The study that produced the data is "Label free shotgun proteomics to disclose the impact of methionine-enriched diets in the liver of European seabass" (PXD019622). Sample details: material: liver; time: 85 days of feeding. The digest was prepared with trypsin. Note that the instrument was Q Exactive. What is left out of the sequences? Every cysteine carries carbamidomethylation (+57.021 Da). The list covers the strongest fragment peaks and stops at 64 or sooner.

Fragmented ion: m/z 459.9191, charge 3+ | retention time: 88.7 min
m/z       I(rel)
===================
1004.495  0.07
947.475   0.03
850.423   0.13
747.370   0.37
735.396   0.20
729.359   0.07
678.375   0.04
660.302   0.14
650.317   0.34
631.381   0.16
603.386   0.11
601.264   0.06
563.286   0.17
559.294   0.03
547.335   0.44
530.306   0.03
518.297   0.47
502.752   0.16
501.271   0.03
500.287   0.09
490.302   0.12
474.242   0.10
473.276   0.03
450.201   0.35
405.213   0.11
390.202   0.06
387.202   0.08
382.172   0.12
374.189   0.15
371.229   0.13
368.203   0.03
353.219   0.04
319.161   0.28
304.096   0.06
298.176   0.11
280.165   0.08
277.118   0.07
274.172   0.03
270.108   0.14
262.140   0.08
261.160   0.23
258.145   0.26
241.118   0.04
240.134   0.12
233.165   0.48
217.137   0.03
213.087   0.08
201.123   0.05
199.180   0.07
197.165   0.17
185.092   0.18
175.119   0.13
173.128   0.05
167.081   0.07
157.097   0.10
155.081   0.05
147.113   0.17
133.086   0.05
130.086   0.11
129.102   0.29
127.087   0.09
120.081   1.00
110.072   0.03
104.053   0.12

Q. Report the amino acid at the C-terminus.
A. The residue is lysine (K).

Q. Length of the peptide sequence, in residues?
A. The peptide has 12 residues.

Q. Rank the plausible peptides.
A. KEFLIPSIMGDK
Estimated confidence: firm

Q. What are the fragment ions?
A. 104.053 -> imm(M) | 120.081 -> imm(F) | 129.102 -> y1-H2O | 130.086 -> y1-NH3 | 147.113 -> y1 | 157.097 -> internal PS-CO | 167.081 -> internal PS-H2O | 173.128 -> internal SI-CO | 185.092 -> internal PS | 201.123 -> internal SI | 233.165 -> internal FL-CO | 240.134 -> b2-H2O | 241.118 -> b2-NH3 | 258.145 -> b2 | 261.160 -> internal FL | 262.140 -> y2 | 277.118 -> internal EF | 280.165 -> internal IPS-H2O | 298.176 -> internal IPS | 304.096 -> internal MGD | 319.161 -> y3 | 374.189 -> y7++ | 387.202 -> b3-H2O | 390.202 -> internal EFL | 405.213 -> b3 | 450.201 -> y4 | 490.302 -> a4 | 500.287 -> b4-H2O | 501.271 -> b4-NH3 | 518.297 -> b4 | 563.286 -> y5 | 601.264 -> internal PSIMGD | 603.386 -> a5 | 631.381 -> b5 | 650.317 -> y6 | 729.359 -> y7-H2O | 747.370 -> y7

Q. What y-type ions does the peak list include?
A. y1, y2, y3, y4, y5, y6 and y7.

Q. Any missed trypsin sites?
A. 1 left uncut: after K1.